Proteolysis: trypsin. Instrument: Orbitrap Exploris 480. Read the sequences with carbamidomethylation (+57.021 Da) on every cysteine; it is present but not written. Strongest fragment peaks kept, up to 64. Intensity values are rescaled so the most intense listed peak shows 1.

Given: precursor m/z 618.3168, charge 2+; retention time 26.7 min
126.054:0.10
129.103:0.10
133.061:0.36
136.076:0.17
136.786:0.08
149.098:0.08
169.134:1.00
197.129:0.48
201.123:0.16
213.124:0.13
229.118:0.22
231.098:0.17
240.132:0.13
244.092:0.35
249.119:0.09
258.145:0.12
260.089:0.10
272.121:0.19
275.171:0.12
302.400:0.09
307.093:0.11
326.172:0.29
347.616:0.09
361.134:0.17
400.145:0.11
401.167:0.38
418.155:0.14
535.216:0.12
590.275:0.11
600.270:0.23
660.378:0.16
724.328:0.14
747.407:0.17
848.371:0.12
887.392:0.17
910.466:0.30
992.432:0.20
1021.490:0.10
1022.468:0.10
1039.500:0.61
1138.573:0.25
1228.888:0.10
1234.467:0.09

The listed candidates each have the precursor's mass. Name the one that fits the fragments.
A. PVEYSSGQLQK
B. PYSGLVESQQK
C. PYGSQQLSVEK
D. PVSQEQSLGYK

Answer: A

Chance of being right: 99%
Peak annotations:
169.13	a2
1039.50	y9
197.13	b2
910.47	y8
326.17	b3
1138.57	y10
229.12	internal-VE
136.08	immonium Y
747.41	y7
660.38	y6
201.12	internal-VE-28
848.37	b8
275.17	y2
258.15	y2-17
1021.49	y9-18
1022.47	y9-17
129.10	y1-18